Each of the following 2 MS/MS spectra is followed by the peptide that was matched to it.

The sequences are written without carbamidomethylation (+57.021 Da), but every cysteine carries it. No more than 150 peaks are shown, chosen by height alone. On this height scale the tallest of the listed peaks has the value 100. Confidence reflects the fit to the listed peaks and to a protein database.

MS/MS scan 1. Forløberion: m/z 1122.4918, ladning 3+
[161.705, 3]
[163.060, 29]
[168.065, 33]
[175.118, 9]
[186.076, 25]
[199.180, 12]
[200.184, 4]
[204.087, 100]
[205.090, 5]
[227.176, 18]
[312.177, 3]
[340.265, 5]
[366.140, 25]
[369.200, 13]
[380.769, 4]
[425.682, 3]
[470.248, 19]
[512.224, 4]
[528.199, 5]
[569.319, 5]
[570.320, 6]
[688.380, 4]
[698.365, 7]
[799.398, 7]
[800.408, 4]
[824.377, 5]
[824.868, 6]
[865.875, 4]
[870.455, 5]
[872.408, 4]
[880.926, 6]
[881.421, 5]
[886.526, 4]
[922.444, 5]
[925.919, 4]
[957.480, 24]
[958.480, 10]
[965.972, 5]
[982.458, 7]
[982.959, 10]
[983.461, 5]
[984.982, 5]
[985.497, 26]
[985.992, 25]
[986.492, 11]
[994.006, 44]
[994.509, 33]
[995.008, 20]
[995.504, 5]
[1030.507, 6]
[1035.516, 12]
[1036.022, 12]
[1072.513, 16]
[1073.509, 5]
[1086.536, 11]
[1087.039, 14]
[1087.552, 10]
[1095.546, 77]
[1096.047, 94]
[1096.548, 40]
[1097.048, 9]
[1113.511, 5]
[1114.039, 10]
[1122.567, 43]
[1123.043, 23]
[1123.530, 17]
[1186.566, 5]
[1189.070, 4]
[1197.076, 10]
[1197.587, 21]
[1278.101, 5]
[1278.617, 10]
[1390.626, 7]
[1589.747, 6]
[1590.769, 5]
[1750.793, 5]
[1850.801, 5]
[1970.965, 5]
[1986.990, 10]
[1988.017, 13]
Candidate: ILLTCSLN[Glycan:HexNAc2Hex6]DSATEVTGHR
Confidence in the match: 0.90
Elemental formula: C134H225N27O70S
From protein: Basigin (BSG, P35613)
Ions assigned: 168.065: HexNAc-2H2O oxonium; 175.118: y1; 186.076: HexNAc-H2O oxonium; 199.180: a2; 200.184: a2 iso1; 204.087: HexNAc oxonium; 205.090: HexNAc oxonium iso1; 227.176: b2; 312.177: y2; 340.265: b3; 366.140: HexHexNAc oxonium; 369.200: y3; 470.248: y4; 528.199: Hex2HexNAc oxonium; 569.319: y5; 688.380: b6; 698.365: y6; 799.398: y7; 800.408: y7 iso1; 824.377: y15^2+; 870.455: y8; 872.408: y16-NH3^2+; 880.926: y16^2+; 881.421: y16^2+ iso1; 957.480: y9; 958.480: y9 iso1; 994.006: Y0^2+; 994.509: Y0^2+ iso1; 995.008: Y0^2+ iso2; 995.504: Y0^2+ iso3; 1030.507: b9; 1072.513: y10; 1073.509: y10 iso1; 1095.546: Y1^2+; 1096.047: Y1^2+ iso1; 1096.548: Y1^2+ iso2; 1097.048: Y1^2+ iso3; 1186.566: y11; 1197.076: Y2^2+; 1197.587: Y2^2+ iso1; 1278.101: Y3^2+; 1986.990: Y0

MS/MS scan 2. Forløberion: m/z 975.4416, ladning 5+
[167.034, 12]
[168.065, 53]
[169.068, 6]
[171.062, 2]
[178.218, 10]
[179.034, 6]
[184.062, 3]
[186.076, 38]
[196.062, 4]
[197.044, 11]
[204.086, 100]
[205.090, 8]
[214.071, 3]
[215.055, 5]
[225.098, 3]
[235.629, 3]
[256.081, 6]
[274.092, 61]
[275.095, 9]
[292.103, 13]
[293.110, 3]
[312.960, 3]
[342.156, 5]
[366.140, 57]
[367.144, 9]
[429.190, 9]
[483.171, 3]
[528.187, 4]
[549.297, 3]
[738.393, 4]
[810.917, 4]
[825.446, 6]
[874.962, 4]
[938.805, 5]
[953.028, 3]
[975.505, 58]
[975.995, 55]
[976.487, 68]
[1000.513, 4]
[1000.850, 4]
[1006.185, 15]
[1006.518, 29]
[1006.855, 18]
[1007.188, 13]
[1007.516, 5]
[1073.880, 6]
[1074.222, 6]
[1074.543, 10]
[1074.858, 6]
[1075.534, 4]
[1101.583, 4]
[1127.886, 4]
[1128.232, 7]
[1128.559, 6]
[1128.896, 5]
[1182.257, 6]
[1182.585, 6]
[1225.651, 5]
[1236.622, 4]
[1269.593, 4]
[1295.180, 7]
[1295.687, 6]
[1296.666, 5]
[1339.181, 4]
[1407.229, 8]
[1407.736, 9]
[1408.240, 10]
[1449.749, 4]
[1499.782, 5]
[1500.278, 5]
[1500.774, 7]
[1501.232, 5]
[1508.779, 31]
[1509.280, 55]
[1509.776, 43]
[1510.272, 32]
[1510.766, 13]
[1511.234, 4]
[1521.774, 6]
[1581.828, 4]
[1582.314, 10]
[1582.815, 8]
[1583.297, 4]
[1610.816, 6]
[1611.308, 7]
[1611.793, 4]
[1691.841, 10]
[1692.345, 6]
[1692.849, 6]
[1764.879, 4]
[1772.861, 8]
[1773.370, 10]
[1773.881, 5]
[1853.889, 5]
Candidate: FGHSPLVNLTGGLSHASDVVLYHQHK plus an N-glycan near 2060 Da; its composition is open
Confidence in the match: 0.90
Ions assigned: 168.065: HexNAc-2H2O oxonium; 169.068: HexNAc-2H2O oxonium iso1; 186.076: HexNAc-H2O oxonium; 204.086: HexNAc oxonium; 205.090: HexNAc oxonium iso1; 225.098: internal HS; 274.092: NeuAc-H2O oxonium; 275.095: NeuAc-H2O oxonium iso1; 292.103: NeuAc oxonium; 342.156: b3; 366.140: HexHexNAc oxonium; 367.144: HexHexNAc oxonium iso1; 429.190: b4; 528.187: Hex2HexNAc oxonium; 549.297: y4; 738.393: b7; 825.446: y6; 1006.185: Y1^3+; 1006.518: Y1^3+ iso1; 1006.855: Y1^3+ iso2; 1007.188: Y1^3+ iso3; 1073.880: Y2^3+; 1074.222: Y2^3+ iso1; 1127.886: Y3^3+; 1225.651: y10; 1296.666: y11; 1407.229: Y0^2+; 1407.736: Y0^2+ iso1; 1408.240: Y0^2+ iso2; 1499.782: b15-H2O; 1500.774: b15-H2O iso1; 1508.779: Y1^2+; 1509.280: Y1^2+ iso1; 1509.776: Y1^2+ iso2; 1510.272: Y1^2+ iso3; 1581.828: Y1+Fuc^2+; 1772.861: b18-H2O

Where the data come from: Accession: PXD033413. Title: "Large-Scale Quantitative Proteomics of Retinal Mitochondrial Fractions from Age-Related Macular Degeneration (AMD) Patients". Source organism: Homo sapiens. Sample conditions: material: retinal pigment epithelium, organelle-enriched fraction; clinical group: no AMD (Minnesota Grading System stage 1). Digestion: trypsin. Note that the instrument was Orbitrap Fusion Lumos.